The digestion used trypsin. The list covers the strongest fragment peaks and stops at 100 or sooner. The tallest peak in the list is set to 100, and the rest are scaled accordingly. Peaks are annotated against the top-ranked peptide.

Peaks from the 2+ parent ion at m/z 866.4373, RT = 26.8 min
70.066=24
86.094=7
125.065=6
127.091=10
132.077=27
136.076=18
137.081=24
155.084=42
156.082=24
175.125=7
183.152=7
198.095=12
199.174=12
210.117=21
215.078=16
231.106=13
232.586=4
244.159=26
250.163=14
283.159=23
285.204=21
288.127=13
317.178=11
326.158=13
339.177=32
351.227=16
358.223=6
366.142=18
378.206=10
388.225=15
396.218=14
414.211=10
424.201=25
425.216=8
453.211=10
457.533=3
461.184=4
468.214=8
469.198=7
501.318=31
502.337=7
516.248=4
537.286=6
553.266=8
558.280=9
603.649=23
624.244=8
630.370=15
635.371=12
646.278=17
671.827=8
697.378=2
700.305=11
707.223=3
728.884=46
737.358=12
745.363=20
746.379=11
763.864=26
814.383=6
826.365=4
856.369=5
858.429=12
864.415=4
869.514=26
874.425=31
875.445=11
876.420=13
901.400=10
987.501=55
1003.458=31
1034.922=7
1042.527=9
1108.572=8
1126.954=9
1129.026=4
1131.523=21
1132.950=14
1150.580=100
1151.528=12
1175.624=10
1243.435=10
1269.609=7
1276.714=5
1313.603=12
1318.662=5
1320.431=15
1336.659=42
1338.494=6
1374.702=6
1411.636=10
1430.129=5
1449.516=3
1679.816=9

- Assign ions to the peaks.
  175.125 y1 +R
388.225 y4 +AAA
501.318 y5 +I
630.370 y6 +E
874.425 y8 +ED
1150.580 y10 +YL
1336.659 y11 +W
155.084 b2 +GP
396.218 b4 +LQ
745.363 b6 +WY
858.429 b7 +L
987.501 b8 +E
1318.662 y11-H2O
250.163 b3-H2O
378.206 b4-H2O
127.091 a2
70.066 imm(P)
86.094 imm(L/I)
136.076 imm(Y)
746.379 b6 iso1

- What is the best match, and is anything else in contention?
  1. GPLQWYLEDEIAAAR: 0.99

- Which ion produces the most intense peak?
  The peak at m/z 1150.580 is the ion y10, which here means the last 10 residues (YLEDEIAAAR), charge 1+.